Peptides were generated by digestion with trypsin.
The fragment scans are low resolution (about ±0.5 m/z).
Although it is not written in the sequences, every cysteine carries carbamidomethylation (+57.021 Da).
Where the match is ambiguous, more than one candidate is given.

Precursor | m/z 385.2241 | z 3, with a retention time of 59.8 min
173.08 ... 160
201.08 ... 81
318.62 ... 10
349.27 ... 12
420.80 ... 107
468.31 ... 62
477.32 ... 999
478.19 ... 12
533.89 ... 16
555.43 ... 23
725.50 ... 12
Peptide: SLLDGLSHLAK
Reliability: almost certain
Matched intensity: 92%
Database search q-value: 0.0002
Residues the ladder does not order: S1-L2, G5-L6, S7-K11
Ion assignments: 173.08 -> a2, 201.08 -> b2, 420.80 -> y8(2+), 477.32 -> y9(2+), 555.43 -> y5, 725.50 -> y7